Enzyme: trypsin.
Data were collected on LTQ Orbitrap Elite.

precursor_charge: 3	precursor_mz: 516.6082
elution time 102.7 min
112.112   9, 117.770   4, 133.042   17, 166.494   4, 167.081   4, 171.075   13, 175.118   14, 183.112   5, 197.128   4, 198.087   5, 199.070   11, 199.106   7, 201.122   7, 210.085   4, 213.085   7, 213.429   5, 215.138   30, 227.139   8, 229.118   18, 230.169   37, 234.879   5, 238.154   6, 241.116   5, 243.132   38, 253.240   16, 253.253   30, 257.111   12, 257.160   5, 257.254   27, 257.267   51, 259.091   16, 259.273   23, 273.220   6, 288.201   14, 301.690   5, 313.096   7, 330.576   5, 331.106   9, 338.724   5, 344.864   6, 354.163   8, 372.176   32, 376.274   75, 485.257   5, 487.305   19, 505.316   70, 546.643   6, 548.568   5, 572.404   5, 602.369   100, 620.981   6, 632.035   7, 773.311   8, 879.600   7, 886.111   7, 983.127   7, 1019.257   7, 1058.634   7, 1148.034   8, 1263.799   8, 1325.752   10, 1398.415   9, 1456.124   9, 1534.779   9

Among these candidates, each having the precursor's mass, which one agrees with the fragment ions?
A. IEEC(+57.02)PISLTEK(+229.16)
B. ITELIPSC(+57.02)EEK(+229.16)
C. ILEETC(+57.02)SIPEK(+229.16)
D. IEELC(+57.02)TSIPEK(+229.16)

The answer is D.

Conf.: secure, 99%
Annotation:
ion	m/z
imm. C(cam)	133.042
int SI-H2O	183.112
int SI	201.122
a2	215.138
tag ion	230.169
b2	243.132
int EE	259.091
y3++	301.690
b3-H2O	354.163
b3	372.176
y1	376.274
b4	485.257
y2-H2O	487.305
y2	505.316
y3	602.369